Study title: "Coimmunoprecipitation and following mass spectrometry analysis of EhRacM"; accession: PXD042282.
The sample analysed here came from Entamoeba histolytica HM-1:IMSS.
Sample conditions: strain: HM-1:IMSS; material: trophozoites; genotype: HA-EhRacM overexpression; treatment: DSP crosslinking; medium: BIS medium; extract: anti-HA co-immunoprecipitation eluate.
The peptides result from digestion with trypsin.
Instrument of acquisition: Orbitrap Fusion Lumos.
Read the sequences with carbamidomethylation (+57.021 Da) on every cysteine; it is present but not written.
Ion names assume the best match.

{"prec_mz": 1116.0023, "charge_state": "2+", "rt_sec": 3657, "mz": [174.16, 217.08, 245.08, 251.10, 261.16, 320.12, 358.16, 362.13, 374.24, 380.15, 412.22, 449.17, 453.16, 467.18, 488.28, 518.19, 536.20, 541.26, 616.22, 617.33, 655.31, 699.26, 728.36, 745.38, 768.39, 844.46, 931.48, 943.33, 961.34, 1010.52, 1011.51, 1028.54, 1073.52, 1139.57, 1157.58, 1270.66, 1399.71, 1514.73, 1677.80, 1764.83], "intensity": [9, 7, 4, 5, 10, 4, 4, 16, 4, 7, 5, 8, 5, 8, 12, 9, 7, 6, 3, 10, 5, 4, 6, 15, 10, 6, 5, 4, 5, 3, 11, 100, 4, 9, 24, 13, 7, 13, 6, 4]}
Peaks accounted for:
261.16  y2
374.24  y3
488.28  y4
617.33  y5
745.38  y6
844.46  y7
931.48  y8
1028.54  y9
1157.58  y10
1270.66  y11
1399.71  y12
1514.73  y13
1677.80  y14
1764.83  y15
217.08  b2
380.15  b3
467.18  b4
961.34  b8
728.36  y6-NH3
1010.52  y9-H2O
1011.51  y9-NH3
1139.57  y10-H2O
362.13  b3-H2O
449.17  b4-H2O
536.20  b5-H2O
699.26  b6-H2O
943.33  b8-H2O
245.08  int DE
251.10  int YS
358.16  int DEL
412.22  int PSVQ
453.16  int SSYD
541.26  int PSVQE
655.31  int PSVQEN
Best hit: DTYSSYDELEPSVQENINK
Reliability: very high
Could also be: nothing close
Molecular formula: C95H143N23O39 | Intensity explained: 90% | Bond coverage: 16 of 18 | Species: Entamoeba histolytica | Residues whose order the peaks leave open: D1-T2, N18-K19